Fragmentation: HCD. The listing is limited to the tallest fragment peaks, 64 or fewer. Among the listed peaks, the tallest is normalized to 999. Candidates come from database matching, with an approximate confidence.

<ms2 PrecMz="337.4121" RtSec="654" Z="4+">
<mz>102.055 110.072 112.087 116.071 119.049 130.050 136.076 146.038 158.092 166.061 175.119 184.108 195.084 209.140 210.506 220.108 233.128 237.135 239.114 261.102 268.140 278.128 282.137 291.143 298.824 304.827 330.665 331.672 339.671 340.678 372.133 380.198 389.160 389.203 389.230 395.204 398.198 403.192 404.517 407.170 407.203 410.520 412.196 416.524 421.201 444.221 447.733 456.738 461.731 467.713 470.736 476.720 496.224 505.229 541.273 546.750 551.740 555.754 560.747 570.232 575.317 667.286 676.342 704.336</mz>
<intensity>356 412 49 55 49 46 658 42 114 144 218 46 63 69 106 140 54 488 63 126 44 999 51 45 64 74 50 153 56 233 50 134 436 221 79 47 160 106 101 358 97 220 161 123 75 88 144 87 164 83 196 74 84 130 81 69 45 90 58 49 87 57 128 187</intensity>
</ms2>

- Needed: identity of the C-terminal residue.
  Valine, symbol V.

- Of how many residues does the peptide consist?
  11 residues long.

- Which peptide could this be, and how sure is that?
  VHTGERPYEC(cam)V
Confidence: 99%

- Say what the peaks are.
  immonium E = 102.055, immonium H = 110.072, immonium R-NH3 = 112.087, immonium Y = 136.076, a2 = 209.140, b2 = 237.135, internal HT = 239.114, b6-H2O 2+ = 331.672, b6 2+ = 340.678, b7-H2O 2+ = 380.198, b7 2+ = 389.203, b4 = 395.204, y6-H2O 2+ = 403.192, y3 = 407.170, b10 3+ = 410.520, y6 2+ = 412.196, y10 3+ = 416.524, internal TGER = 444.221, b8-H2O 2+ = 461.731, y7-H2O 2+ = 467.713, b8 2+ = 470.736, y7 2+ = 476.720, y8-H2O 2+ = 496.224, y8 2+ = 505.229, y9-H2O 2+ = 546.750, y9 2+ = 555.754, y4 = 570.232, y5 = 667.286

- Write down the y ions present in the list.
  y3, y4, y5, y6, y7, y8, y9 and y10.

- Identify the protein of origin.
  Zinc finger protein 586 (ZNF586, Q9NXT0), residues 255 to 265.

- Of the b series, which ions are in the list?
  b2, b4, b6, b7, b8 and b10.